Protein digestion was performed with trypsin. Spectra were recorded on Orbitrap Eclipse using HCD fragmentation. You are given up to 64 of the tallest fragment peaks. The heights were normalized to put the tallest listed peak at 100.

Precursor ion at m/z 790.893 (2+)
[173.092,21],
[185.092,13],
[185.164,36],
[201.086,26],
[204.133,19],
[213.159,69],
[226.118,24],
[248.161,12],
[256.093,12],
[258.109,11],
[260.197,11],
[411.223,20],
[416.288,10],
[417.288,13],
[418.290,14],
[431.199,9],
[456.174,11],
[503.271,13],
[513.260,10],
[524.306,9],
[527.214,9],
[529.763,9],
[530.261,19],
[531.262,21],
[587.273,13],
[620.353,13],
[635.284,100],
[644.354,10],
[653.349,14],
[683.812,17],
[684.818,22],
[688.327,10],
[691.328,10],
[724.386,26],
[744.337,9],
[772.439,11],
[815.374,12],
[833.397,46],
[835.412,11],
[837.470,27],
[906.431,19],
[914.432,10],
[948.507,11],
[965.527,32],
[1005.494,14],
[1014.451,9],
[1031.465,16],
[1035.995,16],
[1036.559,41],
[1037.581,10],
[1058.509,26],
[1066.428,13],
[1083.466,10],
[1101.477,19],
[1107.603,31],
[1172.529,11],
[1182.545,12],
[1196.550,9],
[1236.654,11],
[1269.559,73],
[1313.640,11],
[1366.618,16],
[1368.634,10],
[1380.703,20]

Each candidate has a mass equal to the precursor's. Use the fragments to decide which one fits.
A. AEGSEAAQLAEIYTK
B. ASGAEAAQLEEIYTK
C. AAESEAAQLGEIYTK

Chosen: A (AEGSEAAQLAEIYTK).

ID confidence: 99%
Identified fragments:
a(2): 173.092
b(2): 201.086
y(2): 248.161
b(3): 258.109
y(3): 411.223
b(5)-H2O: 456.174
y(4): 524.306
b(6)-H2O: 527.214
y(5): 653.349
y(6): 724.386
y(7): 837.470
y(8)-NH3: 948.507
y(8): 965.527
y(9): 1036.559
y(10): 1107.603
y(11): 1236.654
y(13): 1380.703